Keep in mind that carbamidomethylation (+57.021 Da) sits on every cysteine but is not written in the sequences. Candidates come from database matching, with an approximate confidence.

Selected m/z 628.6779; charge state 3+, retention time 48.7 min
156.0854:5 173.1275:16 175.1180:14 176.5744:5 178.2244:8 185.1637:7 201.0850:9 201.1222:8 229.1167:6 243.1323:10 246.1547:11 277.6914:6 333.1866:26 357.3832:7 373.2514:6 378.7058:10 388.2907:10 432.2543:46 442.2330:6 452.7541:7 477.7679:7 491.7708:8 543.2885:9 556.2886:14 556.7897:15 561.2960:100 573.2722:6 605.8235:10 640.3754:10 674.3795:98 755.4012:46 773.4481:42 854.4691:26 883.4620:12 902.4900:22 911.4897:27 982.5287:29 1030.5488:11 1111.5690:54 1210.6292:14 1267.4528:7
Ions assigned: y5 561.30; y6 674.38; b11 1111.57; y4 432.25; b7 755.40; y7 773.45; b10 982.53; b9 911.49; b8 854.47; y3 333.19; y8 902.49; b11^2+ iso1 556.79; b12 1210.63; b11^2+ 556.29; y1 175.12; y10 1030.55; y2 246.15; int LE 243.13; b12^2+ 605.82; b6 640.38; int AE 201.09; y5-18 543.29; int ID-28 201.12; b10^2+ 491.77; int ID 229.12
Candidate peptides:
- VDRVGIDVGAEVLEVSAR - 0.99
Modifications: none
Chemical formula: C80H138N24O28
Calculated mass: 1883.0112 Da
Error: +0.3 ppm
Backbone bonds with an ion: 12 of 17
Organism: Mycolicibacterium smegmatis
Measured neutral mass: 1883.012 Da

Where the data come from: The origin of the sample is Mycolicibacterium smegmatis. The sample: material: cells; genotype: ApeB-FLAG; treatment: anhydrotetracycline induction; dose: 10 ng/mL anhydrotetracycline; time: exponential phase (6 h); medium: Middlebrook 7H9 with 0.2% glycerol and 0.05% Tween 80; extract: anti-FLAG immunoprecipitation eluate. The peptides come from proteins digested with trypsin. Acquired on Orbitrap Fusion Lumos with HCD.